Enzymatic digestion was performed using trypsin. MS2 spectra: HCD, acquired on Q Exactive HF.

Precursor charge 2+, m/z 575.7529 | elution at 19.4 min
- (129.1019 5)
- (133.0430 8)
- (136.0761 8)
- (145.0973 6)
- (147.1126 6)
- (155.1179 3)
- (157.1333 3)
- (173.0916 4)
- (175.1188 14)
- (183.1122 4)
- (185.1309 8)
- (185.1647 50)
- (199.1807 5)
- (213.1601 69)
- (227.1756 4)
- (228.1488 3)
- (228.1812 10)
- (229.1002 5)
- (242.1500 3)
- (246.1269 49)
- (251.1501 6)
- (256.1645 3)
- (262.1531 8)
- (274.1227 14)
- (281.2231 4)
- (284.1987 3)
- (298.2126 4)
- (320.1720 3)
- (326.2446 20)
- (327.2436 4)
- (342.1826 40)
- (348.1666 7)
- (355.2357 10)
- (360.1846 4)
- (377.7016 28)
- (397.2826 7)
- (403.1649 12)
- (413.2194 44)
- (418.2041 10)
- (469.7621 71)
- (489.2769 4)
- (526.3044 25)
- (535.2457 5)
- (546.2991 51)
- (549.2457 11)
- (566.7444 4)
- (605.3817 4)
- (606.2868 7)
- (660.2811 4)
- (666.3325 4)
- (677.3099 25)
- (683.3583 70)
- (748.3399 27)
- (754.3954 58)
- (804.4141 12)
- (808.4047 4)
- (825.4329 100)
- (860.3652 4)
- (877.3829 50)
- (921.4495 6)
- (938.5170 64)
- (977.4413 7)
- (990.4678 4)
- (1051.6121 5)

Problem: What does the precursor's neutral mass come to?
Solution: Subtract 1.00728 from the m/z and multiply the result by 2: 1149.491 Da.

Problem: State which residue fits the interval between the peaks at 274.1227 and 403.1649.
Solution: With a residue mass of 129.0426, glutamate (E) matches the gap of 129.0422.

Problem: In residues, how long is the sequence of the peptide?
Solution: 10 amino acid residues.

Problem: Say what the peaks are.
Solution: 175.12 y1 +R, 418.20 y4 +GGE, 549.25 y5 +M, 677.31 y6 +Q, 748.34 y7 +A, 877.38 y8 +E, 990.47 y9 +L, 274.12 b2 +C[Carbamidomethyl]L, 403.16 b3 +E, 660.28 y6-NH3, 860.37 y8-NH3, 133.04 a1, 246.13 a2, 566.74 precursor-H2O²⁺

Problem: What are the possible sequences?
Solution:
- C[Carbamidomethyl]LEAQMGGER [0.99]
Probably co-isolated: VLIAAHGNSLR (2+), giving 213.16 b2, 326.24 b3, 397.28 b4, 489.28 y4, 546.30 y5, 605.38 b6, 683.36 y6, 754.40 y7, 825.43 y8, 938.52 y9